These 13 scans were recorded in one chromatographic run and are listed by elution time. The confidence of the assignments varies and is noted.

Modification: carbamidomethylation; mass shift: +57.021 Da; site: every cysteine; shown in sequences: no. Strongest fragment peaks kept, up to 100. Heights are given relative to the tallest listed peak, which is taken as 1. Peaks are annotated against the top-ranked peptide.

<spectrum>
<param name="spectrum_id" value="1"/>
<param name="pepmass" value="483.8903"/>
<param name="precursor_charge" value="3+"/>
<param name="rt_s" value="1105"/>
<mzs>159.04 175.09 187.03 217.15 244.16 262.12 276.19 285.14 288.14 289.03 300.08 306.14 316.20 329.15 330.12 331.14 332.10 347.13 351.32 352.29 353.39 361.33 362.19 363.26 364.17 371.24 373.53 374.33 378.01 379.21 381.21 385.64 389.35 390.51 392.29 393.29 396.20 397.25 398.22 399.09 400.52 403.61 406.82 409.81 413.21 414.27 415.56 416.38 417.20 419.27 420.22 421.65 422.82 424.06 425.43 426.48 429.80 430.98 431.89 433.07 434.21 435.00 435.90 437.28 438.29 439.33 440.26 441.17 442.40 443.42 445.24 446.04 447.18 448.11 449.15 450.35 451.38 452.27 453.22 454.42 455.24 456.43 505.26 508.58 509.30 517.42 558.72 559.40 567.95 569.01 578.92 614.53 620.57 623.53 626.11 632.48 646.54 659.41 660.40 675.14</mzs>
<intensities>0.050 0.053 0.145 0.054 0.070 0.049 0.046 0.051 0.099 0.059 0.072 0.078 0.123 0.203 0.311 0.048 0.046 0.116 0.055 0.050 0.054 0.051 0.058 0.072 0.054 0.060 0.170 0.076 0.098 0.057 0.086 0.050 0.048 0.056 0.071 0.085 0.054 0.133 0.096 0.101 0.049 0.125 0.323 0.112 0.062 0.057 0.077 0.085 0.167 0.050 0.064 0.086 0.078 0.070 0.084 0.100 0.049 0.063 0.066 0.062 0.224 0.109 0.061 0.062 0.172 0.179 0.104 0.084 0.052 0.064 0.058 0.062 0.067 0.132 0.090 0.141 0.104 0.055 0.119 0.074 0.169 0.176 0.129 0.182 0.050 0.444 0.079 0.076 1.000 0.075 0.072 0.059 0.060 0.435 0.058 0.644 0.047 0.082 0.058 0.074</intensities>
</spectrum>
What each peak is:
mz,ion
175.09,y1 +R
276.19,y2 +T
347.13,y3 +A
434.21,y4 +S
505.26,y5 +A
453.22,y8(2+) +RDE
517.42,y10(2+) +AG
567.95,y11(2+) +T
632.48,y12(2+) +E
187.03,b2 +DA
417.20,b4 +ET
329.15,y3-H2O
330.12,y3-NH3
399.09,b4-H2O
288.14,a3
Assignment: DAETAGRDEASATR
Match confidence: 99%

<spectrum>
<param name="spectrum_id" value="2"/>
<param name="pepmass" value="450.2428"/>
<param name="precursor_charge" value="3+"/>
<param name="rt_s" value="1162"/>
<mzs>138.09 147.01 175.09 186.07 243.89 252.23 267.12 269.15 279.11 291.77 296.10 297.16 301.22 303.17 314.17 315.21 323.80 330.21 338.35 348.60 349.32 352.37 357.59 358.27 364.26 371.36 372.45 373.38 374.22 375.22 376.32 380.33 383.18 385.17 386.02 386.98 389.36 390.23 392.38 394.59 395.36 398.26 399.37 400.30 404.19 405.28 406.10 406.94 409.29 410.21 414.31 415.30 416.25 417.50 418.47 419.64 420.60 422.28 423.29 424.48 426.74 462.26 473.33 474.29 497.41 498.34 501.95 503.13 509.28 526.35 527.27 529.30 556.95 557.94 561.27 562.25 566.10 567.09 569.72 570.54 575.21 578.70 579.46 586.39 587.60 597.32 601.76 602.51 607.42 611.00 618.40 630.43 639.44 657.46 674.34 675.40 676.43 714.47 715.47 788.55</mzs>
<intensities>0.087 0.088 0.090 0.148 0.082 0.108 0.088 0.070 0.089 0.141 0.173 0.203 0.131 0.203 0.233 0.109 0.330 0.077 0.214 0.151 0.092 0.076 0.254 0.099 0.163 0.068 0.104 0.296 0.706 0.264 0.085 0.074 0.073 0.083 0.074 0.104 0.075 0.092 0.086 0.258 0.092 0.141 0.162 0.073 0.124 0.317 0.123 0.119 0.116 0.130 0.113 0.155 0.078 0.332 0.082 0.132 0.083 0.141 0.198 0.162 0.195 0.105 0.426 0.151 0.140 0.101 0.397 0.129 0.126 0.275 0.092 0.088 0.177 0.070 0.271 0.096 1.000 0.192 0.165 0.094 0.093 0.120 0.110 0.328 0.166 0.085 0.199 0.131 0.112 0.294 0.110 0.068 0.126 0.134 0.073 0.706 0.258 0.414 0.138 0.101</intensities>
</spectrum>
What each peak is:
mz,ion
147.01,y1 +K
618.40,y5
675.40,y6 +G
788.55,y7 +L
501.95,y9(2+) +DV
566.10,y10(2+) +K
639.44,y11(2+) +M[+15.9949]
462.26,b4
561.27,b5 +V
674.34,b6 +L
630.43,y11-H2O(2+)
330.21,b3-NH3
562.25,b5+i
676.43,y6+i
Assignment: AM[+15.9949]KDVLGDKVEK
Match confidence: 99%

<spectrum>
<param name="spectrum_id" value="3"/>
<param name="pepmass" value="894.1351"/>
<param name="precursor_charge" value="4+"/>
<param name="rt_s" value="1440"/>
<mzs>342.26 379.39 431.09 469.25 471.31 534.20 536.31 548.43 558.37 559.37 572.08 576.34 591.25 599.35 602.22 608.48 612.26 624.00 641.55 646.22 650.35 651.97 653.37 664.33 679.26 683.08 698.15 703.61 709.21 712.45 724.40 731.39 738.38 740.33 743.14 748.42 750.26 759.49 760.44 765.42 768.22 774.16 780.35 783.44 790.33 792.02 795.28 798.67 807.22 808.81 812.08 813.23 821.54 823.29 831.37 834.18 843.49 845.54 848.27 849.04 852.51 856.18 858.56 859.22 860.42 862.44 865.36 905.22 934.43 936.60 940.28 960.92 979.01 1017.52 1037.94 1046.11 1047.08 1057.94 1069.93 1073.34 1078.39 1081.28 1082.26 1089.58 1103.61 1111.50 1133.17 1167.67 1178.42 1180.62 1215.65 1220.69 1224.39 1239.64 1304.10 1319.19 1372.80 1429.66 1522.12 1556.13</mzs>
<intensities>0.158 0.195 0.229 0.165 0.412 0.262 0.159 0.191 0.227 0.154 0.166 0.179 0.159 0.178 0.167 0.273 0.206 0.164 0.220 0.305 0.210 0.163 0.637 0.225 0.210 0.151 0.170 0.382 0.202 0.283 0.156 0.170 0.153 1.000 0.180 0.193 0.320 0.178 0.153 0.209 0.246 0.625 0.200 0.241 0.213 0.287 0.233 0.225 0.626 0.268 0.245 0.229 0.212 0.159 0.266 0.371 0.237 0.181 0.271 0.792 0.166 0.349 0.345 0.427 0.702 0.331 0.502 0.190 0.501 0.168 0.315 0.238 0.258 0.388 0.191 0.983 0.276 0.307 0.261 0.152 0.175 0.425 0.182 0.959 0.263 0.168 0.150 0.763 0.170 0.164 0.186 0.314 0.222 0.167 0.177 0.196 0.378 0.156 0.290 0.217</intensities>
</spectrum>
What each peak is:
mz,ion
646.22,y5
703.61,y6 +G
831.37,y7 +Q
1215.65,y10 +QQQ
608.48,y10(2+)
765.42,y13(2+) +QGE
852.51,y15(2+) +SS
1017.52,y18(2+) +NTD
1046.11,y19(2+) +G
1089.58,y20(2+) +S
1133.17,y21(2+) +S
650.35,b5
934.43,b9
1522.12,b30(2+)
Assignment: TEYQQAAAANSSSSSGNTDSSQGEQQQQGDQQKQ
Match confidence: 90%

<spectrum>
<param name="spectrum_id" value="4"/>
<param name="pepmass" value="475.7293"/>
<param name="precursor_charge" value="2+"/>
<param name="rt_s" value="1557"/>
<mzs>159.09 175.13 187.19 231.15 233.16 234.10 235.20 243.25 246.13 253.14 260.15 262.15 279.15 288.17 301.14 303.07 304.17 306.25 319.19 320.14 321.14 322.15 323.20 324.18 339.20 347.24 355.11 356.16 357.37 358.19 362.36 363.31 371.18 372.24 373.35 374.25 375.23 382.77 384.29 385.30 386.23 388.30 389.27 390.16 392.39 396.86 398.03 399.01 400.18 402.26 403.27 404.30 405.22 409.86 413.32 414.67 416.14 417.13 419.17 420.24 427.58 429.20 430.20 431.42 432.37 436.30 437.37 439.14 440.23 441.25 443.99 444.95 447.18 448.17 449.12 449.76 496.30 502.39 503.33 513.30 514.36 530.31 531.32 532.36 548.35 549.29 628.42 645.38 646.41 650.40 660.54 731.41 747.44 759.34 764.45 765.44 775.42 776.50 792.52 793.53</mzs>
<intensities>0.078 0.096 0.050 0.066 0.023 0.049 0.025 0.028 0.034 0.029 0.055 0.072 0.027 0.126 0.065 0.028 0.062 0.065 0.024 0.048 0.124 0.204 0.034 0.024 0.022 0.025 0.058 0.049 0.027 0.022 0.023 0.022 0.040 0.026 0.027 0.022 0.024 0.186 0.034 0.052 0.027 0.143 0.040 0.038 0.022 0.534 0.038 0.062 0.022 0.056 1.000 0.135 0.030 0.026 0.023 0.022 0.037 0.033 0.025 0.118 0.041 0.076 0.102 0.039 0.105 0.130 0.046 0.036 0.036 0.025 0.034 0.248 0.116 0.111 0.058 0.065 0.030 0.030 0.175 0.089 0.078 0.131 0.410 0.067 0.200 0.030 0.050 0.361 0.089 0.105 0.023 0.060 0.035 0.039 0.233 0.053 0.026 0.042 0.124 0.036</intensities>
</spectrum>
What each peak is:
mz,ion
175.13,y1 +R
403.27,y3 +PM
531.32,y4 +Q
645.38,y5 +N
792.52,y6 +F
396.86,y6(2+)
447.18,y7(2+) +T
159.09,b2 +GT
420.24,b4 +FN
548.35,b5 +Q
385.30,y3-H2O
513.30,y4-H2O
775.42,y6-NH3
402.26,b4-H2O
530.31,b5-H2O
759.34,b7-NH3
288.17,b3-H2O or y2-H2O
404.30,y3+i
532.36,y4+i
549.29,b5+i
646.41,y5+i
793.53,y6+i
Assignment: GTFNQPMR
Match confidence: 99%
Protein: Uncharacterized protein (TCDM_01305, V5BUH4)
Residues: 37-44

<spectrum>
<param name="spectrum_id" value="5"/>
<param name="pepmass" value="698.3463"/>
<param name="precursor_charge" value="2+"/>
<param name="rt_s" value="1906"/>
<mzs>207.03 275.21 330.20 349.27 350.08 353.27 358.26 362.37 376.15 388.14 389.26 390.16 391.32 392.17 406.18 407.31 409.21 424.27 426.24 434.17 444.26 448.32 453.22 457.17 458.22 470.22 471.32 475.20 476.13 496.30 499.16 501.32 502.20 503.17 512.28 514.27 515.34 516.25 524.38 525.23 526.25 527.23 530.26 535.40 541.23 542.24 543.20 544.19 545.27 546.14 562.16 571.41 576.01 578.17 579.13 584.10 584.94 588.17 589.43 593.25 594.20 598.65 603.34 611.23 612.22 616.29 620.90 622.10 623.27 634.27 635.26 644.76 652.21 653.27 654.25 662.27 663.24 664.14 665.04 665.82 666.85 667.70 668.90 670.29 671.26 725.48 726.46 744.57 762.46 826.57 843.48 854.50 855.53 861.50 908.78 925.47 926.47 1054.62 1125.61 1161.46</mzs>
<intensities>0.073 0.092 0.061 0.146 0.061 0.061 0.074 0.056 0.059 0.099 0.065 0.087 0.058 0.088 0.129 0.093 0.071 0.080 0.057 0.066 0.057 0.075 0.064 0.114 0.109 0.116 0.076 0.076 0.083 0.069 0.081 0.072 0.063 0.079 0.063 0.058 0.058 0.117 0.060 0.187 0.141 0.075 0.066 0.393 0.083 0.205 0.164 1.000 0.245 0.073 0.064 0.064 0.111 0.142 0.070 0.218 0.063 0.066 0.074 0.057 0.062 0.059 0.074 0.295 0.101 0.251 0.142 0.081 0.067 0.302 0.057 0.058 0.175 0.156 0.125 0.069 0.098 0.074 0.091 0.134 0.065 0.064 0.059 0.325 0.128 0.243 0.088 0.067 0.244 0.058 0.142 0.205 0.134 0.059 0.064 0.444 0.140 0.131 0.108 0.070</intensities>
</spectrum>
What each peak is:
mz,ion
349.27,y3 +SSR
448.32,y4 +V
535.40,y5 +S
925.47,y8 +YQV
861.50,b7
453.22,b4-H2O
616.29,b5-H2O
843.48,b7-H2O
634.27,y6 or b5
762.46,y7 or b6
926.47,y8+i
Assignment: EVNQYQVSVSSR
Match confidence: 99%
Protein: Retrotransposon hot spot (RHS) protein (TCDM_06700, V5BBB7)
Residues: 909-920

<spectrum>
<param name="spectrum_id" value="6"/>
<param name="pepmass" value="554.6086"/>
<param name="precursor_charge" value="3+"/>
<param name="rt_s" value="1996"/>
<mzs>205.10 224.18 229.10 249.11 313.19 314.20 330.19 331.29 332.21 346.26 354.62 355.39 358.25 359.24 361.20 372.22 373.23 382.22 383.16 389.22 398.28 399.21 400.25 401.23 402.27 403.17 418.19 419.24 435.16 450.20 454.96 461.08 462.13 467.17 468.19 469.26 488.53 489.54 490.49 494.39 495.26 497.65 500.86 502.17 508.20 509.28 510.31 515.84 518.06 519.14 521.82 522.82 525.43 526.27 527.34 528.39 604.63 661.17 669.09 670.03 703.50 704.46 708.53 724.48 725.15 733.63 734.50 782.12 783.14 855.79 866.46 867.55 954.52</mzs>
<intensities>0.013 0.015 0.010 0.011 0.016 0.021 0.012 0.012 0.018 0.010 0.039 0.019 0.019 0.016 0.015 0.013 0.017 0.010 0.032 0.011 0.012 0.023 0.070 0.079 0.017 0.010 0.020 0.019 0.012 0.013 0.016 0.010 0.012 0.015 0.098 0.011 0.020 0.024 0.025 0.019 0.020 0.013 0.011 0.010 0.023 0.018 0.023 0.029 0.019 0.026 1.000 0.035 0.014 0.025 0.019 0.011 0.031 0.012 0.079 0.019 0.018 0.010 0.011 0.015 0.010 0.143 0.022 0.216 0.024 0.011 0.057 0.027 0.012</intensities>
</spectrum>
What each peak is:
mz,ion
490.49,y9(2+)
604.63,y11(2+) +DI
669.09,y12(2+) +E
733.63,y13(2+) +E
782.12,y14(2+) +P
521.82,y14(3+)
Assignment: VPEEDIAAEYGGQKR
Match confidence: 50%
Lower-ranked matches: VPEEDLAAEYGGQKR [50%]
The sequence fits with Ile and with Leu.

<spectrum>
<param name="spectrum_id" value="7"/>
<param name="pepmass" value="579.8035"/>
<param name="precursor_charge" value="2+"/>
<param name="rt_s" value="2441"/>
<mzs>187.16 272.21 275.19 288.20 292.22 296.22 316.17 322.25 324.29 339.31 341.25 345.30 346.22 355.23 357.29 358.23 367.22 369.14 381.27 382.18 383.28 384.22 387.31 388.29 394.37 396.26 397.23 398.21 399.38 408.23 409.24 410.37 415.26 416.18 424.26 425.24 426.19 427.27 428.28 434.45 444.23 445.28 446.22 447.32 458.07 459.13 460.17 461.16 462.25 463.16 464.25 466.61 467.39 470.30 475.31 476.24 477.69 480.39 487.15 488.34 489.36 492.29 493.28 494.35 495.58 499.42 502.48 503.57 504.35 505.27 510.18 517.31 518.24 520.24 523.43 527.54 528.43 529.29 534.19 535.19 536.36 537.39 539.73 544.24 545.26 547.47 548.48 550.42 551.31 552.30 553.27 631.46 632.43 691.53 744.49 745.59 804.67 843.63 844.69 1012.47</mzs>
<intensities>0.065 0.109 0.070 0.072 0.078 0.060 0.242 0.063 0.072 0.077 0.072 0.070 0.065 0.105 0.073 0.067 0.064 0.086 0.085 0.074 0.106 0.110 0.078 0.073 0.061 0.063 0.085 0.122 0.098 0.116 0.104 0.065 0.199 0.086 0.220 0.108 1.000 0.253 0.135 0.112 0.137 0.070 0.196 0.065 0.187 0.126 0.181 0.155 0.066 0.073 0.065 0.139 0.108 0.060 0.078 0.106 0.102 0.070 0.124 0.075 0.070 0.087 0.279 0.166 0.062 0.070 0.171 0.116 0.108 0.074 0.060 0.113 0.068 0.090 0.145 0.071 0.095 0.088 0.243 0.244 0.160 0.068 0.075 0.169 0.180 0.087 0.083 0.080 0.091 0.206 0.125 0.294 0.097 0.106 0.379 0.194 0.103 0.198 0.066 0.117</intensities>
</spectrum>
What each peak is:
mz,ion
275.19,y2 +QK
388.29,y3 +I
517.31,y4 +E
631.46,y5 +N
744.49,y6 +L
843.63,y7 +V
187.16,b2 +DA
316.17,b3 +E
415.26,b4 +V
528.43,b5 +L
1012.47,b9
499.42,y4-H2O
397.23,b4-H2O
288.20,a3
387.31,a4
632.43,y5+i
745.59,y6+i
844.69,y7+i
Assignment: DAEVLNEIQK
Match confidence: 90%

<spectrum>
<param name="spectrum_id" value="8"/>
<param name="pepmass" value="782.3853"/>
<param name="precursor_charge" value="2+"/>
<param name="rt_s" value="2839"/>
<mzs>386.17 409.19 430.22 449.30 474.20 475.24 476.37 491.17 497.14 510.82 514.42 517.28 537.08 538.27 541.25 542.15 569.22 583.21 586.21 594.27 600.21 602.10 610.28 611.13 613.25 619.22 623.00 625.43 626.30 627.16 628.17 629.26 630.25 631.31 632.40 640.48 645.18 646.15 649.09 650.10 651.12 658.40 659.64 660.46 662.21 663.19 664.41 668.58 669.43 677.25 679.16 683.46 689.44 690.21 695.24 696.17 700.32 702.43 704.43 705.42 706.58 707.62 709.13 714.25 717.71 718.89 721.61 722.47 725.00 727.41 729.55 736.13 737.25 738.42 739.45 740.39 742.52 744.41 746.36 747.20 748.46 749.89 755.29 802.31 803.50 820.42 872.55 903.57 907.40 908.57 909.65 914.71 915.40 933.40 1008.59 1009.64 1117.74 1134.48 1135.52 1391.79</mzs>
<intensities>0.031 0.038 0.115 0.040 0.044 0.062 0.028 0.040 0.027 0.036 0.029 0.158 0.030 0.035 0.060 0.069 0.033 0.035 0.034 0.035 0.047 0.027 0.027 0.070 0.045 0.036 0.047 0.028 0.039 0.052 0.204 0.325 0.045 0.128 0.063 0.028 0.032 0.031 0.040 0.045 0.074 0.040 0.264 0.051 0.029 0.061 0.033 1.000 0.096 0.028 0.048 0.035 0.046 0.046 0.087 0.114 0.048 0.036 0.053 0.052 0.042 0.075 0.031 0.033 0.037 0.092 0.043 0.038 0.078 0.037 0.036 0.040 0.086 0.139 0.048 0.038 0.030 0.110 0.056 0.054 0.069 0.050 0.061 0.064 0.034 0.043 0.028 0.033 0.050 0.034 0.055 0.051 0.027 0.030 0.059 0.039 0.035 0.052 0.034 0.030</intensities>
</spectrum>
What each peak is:
mz,ion
430.22,y4
517.28,y5 +S
631.31,y6 +N
744.41,y7 +L
907.40,y8 +Y
1008.59,y9 +T
668.58,y12(2+) +PTE
820.42,b7
933.40,b8 +L
1134.48,b10 +NS
727.41,y7-NH3
659.64,y12-H2O(2+)
409.19,b4-H2O
538.27,b5-H2O
802.31,b7-H2O
915.40,b8-H2O
629.26,a6
632.40,y6+i
803.50,b7-H2O+i
908.57,y8+i
1009.64,y9+i
1135.52,b10+i
Assignment: DLPTETYLNSPASR
Match confidence: 99%

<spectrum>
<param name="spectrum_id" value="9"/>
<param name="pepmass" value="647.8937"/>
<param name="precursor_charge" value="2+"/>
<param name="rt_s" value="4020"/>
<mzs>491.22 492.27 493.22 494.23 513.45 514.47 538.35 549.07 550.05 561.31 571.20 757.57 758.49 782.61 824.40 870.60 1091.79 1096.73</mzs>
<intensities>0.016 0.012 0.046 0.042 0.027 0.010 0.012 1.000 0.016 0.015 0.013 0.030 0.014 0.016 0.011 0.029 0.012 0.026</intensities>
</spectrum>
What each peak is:
mz,ion
513.45,y5
757.57,y7 +MI
870.60,y8 +I
1096.73,y10 +PE
549.07,y10(2+)
1091.79,b10
514.47,y5+i
758.49,y7+i
Assignment: VVPEIMIPLVGK
Match confidence: 90%
Protein: pyruvate, phosphate dikinase (TCDM_00696, V5BBD4)
Residues: 724-735

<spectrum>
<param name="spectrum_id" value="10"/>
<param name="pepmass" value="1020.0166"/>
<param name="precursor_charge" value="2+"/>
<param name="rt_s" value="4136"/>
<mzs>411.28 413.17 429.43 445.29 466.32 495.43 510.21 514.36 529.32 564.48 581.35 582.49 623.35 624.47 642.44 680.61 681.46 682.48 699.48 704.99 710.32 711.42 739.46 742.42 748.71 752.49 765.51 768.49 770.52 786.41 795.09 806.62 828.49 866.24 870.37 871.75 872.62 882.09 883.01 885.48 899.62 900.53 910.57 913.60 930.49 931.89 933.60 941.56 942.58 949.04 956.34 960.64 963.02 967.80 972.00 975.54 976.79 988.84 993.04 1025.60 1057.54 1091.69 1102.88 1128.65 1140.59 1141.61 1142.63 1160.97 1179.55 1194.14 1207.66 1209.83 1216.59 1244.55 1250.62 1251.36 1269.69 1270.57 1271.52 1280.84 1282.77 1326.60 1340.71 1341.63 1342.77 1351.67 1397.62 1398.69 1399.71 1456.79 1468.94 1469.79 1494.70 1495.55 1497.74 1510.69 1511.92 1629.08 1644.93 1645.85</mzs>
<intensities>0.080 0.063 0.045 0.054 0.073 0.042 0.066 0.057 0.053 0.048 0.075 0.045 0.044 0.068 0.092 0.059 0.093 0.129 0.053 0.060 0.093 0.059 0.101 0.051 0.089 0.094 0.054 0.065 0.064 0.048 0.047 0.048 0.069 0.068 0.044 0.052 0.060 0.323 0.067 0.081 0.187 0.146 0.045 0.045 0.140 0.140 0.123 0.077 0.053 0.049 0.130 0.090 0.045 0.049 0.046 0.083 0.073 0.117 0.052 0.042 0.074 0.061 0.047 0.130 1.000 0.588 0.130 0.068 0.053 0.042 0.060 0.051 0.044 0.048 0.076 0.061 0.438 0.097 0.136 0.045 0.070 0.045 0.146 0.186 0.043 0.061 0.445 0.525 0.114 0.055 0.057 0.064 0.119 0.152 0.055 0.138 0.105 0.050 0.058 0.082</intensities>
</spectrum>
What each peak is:
mz,ion
581.35,y4
930.49,y7 +DAY
1140.59,y9 +PI
1269.69,y10 +E
1340.71,y11 +A
1397.62,y12 +G
1510.69,y13 +L
949.04,y17(2+)
529.32,b6
642.44,b7 +L
699.48,b8 +G
770.52,b9 +A
1644.93,b16
1025.60,y8-H2O
975.54,y18-H2O(2+)
624.47,b7-H2O
681.46,b8-H2O
682.48,b8-NH3
752.49,b9-H2O
1091.69,b12-H2O
899.62,b10 or y16(2+)
1141.61,y9+i
1270.57,y10+i
Assignment: AAVTSVLGAEPIDAYWYGR
Match confidence: 99%
Protein: Uncharacterized protein (TCDM_04668, V5BG30)
Residues: 302-320

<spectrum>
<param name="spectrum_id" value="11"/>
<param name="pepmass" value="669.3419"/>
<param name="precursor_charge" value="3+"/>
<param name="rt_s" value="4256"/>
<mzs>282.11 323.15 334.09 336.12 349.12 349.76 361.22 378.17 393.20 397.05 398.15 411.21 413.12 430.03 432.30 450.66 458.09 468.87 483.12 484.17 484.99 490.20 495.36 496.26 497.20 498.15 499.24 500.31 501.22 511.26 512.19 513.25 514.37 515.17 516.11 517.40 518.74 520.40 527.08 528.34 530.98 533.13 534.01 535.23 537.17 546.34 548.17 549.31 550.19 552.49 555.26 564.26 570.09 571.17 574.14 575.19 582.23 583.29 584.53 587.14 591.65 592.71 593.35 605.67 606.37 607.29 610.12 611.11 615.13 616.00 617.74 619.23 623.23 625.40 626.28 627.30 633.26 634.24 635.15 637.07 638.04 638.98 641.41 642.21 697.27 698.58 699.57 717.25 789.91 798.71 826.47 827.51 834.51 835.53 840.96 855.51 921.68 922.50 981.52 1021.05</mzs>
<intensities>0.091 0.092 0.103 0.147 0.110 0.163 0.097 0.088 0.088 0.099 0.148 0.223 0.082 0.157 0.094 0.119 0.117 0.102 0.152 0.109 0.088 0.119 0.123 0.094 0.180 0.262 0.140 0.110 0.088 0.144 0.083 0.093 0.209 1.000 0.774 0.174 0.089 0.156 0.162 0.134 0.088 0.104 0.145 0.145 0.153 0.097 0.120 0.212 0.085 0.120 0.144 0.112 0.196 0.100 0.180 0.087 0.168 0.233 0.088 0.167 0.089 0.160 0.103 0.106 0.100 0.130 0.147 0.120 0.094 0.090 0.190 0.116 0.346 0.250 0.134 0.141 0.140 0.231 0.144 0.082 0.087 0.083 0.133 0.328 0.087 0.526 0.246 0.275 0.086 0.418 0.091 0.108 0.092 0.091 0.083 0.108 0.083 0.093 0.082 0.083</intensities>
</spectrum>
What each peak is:
mz,ion
514.37,y4
698.58,y6 +PS
826.47,y7 +Q
798.71,y13(2+)
282.11,b3 +[-17.0265]-QGL
411.21,b4 +E
574.14,b5 +Y
834.51,b7 +M[+15.9949]L
981.52,b8 +M[+15.9949]
575.19,b5+i
699.57,y6+i
Assignment: [-17.0265]-QGLEYM[+15.9949]LM[+15.9949]AQQPSLLLR
Match confidence: 95%
Protein: Immunodominant antigen (TCDM_05424, V5AYZ2)
Residues: 795-811

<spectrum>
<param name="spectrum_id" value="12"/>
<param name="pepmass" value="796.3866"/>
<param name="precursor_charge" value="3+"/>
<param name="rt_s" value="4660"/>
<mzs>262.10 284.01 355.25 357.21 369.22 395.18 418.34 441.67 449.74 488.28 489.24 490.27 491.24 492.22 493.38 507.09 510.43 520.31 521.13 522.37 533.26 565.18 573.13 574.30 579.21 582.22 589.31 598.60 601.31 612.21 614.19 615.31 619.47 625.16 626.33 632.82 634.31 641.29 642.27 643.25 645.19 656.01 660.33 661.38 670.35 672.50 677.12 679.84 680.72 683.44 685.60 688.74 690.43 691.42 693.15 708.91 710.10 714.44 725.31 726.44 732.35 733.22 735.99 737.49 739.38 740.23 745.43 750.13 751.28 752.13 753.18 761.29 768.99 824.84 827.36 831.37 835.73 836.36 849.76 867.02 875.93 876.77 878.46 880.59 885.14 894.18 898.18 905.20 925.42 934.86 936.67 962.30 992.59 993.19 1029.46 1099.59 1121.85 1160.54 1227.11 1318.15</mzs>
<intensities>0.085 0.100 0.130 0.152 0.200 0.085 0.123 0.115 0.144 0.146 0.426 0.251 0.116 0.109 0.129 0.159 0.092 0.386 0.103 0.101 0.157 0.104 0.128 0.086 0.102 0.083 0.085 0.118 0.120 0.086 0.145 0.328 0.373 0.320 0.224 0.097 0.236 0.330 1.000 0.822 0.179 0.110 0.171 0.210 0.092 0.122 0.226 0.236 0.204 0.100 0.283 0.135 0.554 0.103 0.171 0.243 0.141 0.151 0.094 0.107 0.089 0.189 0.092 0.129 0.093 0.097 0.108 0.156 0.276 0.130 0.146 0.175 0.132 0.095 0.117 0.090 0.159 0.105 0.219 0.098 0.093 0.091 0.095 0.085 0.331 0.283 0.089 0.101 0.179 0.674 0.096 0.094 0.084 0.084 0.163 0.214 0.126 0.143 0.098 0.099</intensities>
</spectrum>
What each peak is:
mz,ion
520.31,y4
619.47,y5 +V
690.43,y6 +A
936.67,y8 +FV
1099.59,y9 +Y
679.84,y11(2+) +MQ
615.31,b5
714.44,b6 +V
1160.54,b10
726.44,b12(2+) +QY
849.76,b14(2+) +FV
885.14,b15(2+) +A
934.86,b16(2+) +V
601.31,y5-H2O
521.13,y4+i
691.42,y6+i
Assignment: RDEITVDSIMQYFVAVDEEK
Match confidence: 99%
Protein: Probable eukaryotic initiation factor 4A (TCDM_08391, V5ASE8)
Residues: 227-246

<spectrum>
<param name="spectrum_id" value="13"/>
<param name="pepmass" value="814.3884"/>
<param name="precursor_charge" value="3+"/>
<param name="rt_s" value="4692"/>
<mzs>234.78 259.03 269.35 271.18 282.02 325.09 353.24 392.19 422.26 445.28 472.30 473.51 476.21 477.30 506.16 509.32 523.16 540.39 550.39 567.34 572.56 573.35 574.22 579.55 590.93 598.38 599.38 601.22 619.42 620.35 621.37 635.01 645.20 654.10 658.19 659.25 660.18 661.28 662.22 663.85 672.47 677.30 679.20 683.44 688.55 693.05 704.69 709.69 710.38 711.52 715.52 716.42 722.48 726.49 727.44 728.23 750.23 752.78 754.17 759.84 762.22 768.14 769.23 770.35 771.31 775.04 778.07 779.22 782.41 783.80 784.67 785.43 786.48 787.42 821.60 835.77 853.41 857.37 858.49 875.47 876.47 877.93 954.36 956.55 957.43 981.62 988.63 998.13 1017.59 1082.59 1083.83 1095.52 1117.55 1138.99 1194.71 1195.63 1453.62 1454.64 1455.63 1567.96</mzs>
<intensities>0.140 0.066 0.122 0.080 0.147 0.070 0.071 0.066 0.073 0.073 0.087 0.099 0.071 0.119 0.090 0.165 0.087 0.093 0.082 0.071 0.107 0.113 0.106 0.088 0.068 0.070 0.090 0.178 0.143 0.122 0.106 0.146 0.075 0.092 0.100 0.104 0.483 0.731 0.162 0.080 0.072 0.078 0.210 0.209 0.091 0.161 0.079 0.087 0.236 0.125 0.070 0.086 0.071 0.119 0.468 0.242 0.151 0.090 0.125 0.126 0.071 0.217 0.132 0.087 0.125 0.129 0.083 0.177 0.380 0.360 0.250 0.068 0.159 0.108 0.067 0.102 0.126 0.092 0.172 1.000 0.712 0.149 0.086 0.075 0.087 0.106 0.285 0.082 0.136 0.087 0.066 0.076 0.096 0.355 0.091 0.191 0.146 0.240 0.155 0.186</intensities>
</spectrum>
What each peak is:
mz,ion
875.47,y8
988.63,y9 +L
1117.55,y10 +E
472.30,b4
619.42,b5 +F
782.41,b6 +Y
853.41,b7 +A
954.36,b8 +T
1082.59,b9 +Q
1195.63,b10 +I
598.38,b10(2+)
1453.62,b12 +EE
727.44,b12(2+)
783.80,b13(2+) +L
981.62,b17(2+)
1138.99,b20(2+) +ADQ
392.19,y3-NH3
858.49,y8-NH3
821.60,y15-H2O(2+)
601.22,b5-H2O
654.10,b11-H2O(2+)
775.04,b13-H2O(2+)
876.47,y8+i
Assignment: DVEQFYATQIEELPANIADQF
Match confidence: 99%
Protein: Probable eukaryotic initiation factor 4A (TCDM_08391, V5ASE8)
Residues: 375-395

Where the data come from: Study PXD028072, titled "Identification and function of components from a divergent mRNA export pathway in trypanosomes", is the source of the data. Sample origin: Trypanosoma cruzi Dm28c. The sample: strain: Dm28c; treatment: pull-down bait TceIF4AIII. Proteins were proteolysed with trypsin. The instrument was LTQ Orbitrap XL ETD. Fragment tolerance: 0.5 m/z.